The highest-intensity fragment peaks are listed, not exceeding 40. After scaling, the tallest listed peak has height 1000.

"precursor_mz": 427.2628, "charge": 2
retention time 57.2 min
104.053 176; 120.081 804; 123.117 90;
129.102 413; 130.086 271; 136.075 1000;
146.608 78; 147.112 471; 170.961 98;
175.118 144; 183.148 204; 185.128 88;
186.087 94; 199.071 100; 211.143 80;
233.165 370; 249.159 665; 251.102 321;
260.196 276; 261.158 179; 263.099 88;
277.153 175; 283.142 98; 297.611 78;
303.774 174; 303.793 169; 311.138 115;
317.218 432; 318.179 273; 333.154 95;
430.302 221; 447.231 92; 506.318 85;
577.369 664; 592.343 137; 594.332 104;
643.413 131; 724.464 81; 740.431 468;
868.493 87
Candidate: IYFIGLK
Confidence: confident
PTMs: none
Elemental formula: C44H68N8O9
Matched intensity: 72%
Backbone bonds with an ion: 6 of 6
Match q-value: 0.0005
Order not fixed by the main ion series: none
Marked peaks: 120.081 immonium F | 129.102 y1-H2O | 130.086 y1-NH3 | 136.075 immonium Y | 147.112 y1 | 233.165 int(FI-CO) | 249.159 a2 | 260.196 y2 | 261.158 int(FI) | 277.153 b2 | 283.142 int(YF-CO) | 311.138 int(YF) | 317.218 y3 | 318.179 int(FIG) | 430.302 y4 | 577.369 y5 | 594.332 b5 | 740.431 y6

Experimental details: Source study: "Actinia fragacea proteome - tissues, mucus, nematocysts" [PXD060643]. Species: Actinia fragacea. Conditions of this sample: material: nematocysts; extract: SDT buffer protein extract, trypsin digest. Proteolytic enzyme: trypsin. The data come from Q Exactive HF.